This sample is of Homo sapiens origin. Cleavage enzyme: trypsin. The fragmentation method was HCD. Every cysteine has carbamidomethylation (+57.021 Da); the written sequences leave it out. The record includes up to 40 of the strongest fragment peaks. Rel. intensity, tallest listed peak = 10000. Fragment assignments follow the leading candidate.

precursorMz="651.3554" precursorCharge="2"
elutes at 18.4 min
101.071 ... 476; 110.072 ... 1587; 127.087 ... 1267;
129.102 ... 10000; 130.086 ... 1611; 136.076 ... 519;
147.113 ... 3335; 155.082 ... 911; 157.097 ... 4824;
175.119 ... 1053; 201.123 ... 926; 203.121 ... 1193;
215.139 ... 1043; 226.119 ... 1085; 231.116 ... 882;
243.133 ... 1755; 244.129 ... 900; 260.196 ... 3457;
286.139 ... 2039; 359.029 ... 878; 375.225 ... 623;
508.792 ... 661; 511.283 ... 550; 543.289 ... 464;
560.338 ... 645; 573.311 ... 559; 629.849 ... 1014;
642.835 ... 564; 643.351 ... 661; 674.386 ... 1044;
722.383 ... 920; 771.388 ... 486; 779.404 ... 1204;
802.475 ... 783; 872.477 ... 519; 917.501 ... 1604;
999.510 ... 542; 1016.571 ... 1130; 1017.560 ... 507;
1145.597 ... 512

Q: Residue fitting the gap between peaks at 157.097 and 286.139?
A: The observed gap, 129.042, agrees with the residue mass of glutamate (E), 129.043.

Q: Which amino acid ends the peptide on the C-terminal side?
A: Lysine, written K.

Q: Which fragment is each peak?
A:
- 147.113: y1 +K
- 260.196: y2 +L
- 375.225: y3 +D
- 560.338: y5 +GK
- 674.386: y6 +N
- 802.475: y7 +K
- 917.501: y8 +D
- 1016.571: y9 +V
- 508.792: y9++
- 573.311: y10++ +E
- 157.097: b1 +[+43.0058]-I
- 286.139: b2 +E
- 130.086: y1-NH3
- 129.102: a1
- 642.835: parent-NH3++
- 244.129: internal-DK

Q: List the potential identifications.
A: [+43.0058]-IEVDKNGKDLK, firm